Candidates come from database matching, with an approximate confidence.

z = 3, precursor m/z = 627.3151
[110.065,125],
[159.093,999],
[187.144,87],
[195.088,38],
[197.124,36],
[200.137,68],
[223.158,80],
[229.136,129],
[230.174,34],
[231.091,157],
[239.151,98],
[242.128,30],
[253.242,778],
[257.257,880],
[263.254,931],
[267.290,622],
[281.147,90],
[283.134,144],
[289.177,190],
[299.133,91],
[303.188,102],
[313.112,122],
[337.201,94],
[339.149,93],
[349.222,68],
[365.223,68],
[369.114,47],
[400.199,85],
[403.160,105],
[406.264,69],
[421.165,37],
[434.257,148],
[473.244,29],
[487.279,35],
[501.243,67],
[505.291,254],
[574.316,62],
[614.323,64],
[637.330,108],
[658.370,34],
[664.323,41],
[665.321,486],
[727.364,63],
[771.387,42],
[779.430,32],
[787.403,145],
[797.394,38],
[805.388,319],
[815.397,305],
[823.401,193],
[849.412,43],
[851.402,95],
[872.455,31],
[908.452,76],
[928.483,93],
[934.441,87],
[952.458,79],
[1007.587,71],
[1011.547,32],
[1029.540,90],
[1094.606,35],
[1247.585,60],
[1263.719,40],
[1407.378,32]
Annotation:
400.199: y4
501.243: y5
614.323: y6
815.397: y8
928.483: y9
1029.540: y10
434.257: b1
505.291: b2
665.321: b3
851.402: b4
952.458: b5
797.394: y8-H2O
487.279: b2-H2O
934.441: b5-H2O
406.264: a1
637.330: a3
159.093: imm(W)
Candidate: (tmtpro)-EAC(cam)WTISNITAGN(-nh3)R
Probability correct: 70%
Observed mass: 1878.923 Da

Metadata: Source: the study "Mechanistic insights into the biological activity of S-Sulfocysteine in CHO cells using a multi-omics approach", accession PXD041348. Species of origin: Cricetulus griseus. Experimental condition: run type: fraction series; strain: CHO-K1 GS; material: cells; extract: tryptic peptides, high pH reversed-phase fraction; fraction: fraction 3. Cleaved with trypsin. Mass spectrometer: timsTOF Pro.